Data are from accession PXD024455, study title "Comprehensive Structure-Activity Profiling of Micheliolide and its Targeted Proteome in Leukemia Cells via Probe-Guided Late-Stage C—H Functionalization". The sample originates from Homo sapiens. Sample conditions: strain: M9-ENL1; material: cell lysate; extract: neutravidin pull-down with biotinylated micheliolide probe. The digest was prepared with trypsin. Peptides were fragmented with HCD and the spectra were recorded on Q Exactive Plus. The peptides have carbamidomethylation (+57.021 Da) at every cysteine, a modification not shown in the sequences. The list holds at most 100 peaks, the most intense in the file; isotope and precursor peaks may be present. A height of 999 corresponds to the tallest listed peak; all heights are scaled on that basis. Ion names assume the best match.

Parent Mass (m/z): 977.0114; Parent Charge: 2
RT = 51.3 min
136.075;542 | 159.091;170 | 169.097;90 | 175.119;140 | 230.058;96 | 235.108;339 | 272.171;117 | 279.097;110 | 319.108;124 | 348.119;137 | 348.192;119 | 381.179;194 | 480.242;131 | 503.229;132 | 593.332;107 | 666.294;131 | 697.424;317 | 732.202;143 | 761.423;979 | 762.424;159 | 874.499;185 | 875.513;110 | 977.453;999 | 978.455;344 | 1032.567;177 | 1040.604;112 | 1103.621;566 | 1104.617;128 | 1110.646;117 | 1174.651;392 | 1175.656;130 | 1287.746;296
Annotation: 136.08: immonium Y, 169.10: internal-PA, 235.11: b2, 319.11: internal-CSA, 348.19: b3, 381.18: y3, 480.24: y4, 593.33: y5, 666.29: b6, 697.42: y7-CH4SO, 761.42: y7, 762.42: y7 iso1, 874.50: y8, 1032.57: y10, 1103.62: y11, 1104.62: y11 iso1, 1110.65: y12-CH4SO, 1174.65: y12, 1175.66: y12 iso1, 1287.75: y13
Best hit: YAICSALAASALPALVM[+15.9949]SK
Match confidence: 99%
Mass error: -1.5 ppm; Share of listed intensity explained: 67%; Protein: Large ribosomal subunit protein uL4 (RPL4, P36578); Organism: Homo sapiens; Precursor neutral mass: 1952.008 Da